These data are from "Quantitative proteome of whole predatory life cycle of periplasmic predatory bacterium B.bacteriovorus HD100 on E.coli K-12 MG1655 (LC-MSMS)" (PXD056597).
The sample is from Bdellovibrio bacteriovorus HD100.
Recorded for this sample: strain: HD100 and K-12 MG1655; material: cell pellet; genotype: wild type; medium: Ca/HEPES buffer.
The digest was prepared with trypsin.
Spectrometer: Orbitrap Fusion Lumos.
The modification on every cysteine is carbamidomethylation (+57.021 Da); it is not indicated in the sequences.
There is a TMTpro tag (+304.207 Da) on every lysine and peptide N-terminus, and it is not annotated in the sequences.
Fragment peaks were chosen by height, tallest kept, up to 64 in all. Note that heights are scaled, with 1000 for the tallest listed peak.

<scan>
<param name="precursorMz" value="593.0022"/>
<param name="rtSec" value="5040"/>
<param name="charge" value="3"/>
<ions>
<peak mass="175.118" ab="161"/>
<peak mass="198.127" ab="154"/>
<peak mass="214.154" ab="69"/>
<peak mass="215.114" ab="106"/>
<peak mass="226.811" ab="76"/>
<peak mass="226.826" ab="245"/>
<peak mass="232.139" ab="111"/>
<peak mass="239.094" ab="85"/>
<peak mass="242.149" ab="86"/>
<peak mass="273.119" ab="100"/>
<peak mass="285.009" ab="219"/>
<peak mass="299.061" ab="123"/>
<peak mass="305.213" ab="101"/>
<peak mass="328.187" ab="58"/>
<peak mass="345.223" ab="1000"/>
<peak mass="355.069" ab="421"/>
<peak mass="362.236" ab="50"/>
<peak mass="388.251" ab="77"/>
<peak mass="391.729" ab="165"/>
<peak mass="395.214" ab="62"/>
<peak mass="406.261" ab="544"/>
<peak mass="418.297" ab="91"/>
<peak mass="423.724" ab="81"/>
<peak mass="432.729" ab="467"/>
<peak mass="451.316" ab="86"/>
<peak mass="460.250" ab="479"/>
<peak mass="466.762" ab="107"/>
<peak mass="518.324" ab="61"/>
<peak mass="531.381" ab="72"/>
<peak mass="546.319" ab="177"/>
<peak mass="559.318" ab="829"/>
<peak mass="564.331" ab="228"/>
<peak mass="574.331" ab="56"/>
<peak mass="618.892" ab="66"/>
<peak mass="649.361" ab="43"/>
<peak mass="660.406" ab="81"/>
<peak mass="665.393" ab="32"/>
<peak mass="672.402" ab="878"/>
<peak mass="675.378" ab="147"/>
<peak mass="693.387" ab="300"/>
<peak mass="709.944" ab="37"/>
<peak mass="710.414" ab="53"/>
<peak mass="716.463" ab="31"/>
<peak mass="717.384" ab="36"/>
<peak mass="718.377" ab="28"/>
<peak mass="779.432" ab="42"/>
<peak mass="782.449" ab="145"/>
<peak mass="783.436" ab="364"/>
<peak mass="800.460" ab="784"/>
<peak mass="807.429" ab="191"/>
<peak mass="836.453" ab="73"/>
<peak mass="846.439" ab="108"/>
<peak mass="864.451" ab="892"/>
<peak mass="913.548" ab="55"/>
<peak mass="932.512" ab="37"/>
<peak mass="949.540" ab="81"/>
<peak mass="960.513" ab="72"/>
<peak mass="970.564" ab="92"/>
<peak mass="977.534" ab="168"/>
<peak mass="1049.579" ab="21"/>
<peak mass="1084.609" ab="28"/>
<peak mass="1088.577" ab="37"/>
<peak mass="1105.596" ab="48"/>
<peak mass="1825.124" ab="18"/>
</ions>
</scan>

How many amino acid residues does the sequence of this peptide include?
It has 13 residues.

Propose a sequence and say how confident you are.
{"TWTNGLQLVDLGR": "99%"}

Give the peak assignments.
y3 at 345.223, b5 at 864.451, y6 at 672.402, y5 at 559.318, y7 at 800.460, b1 at 406.261, y4 at 460.250, y7-NH3 at 783.436, b3 at 693.387, b4 at 807.429, b6 at 977.534, y7-H2O++ at 391.729, y1 at 175.118, b3-H2O at 675.378, y7-H2O at 782.449, y2 at 232.139, b5-H2O at 846.439, y2-NH3 at 215.114, tag ion at 305.213, int. TNG at 273.119, y9 at 970.564, int. LQ at 242.149, a6 at 949.540, a5 at 836.453, b6-NH3 at 960.513, int. LQ-CO at 214.154, int. LVD at 328.187, b2-H2O at 574.331, y8 at 913.548, b7 at 1105.596, a4 at 779.432, a3 at 665.393, y10 at 1084.609